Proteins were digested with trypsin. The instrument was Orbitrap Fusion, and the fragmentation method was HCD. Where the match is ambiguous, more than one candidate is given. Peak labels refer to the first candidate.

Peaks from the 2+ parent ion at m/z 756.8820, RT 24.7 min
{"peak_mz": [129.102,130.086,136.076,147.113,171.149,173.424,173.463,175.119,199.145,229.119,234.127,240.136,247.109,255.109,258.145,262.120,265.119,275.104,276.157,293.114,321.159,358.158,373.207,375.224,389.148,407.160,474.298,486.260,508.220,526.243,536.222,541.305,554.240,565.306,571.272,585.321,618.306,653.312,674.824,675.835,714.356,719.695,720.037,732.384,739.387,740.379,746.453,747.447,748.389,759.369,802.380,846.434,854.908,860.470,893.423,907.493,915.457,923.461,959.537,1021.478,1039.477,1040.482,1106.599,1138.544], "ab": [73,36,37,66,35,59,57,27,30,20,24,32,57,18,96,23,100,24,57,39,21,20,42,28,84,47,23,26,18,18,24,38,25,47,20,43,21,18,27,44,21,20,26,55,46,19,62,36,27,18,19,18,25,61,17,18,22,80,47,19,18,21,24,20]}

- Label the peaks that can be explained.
  129.10 = y1-H2O; 130.09 = y1-NH3; 136.08 = imm Y; 147.11 = y1; 171.15 = int(VV-CO); 199.15 = int(VV); 229.12 = int(EV); 234.13 = int(NF-CO); 258.15 = y2-H2O; 262.12 = int(NF); 265.12 = a2; 275.10 = b2-H2O; 276.16 = y2; 293.11 = b2; 375.22 = y3; 389.15 = b3-H2O; 407.16 = b3; 474.30 = y4; 486.26 = int(VKEE); 536.22 = b4-H2O; 585.32 = y5-H2O; 674.82 = b11-H2O^2; 714.36 = y6-H2O; 732.38 = y6; 860.47 = y7; 959.54 = y8; 1021.48 = b8-H2O; 1039.48 = b8; 1040.48 = b8 M+1; 1106.60 = y9; 1138.54 = b9

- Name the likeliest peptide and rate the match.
  EYNFVKEEVVEK
Certainty: 99%

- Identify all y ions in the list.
  y1, y2, y3, y4, y6, y7, y8 and y9.

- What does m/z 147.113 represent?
  Identity of m/z 147.113: y1 - the last residue (K), charge 1+.

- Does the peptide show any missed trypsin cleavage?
  1 left uncut: after K6.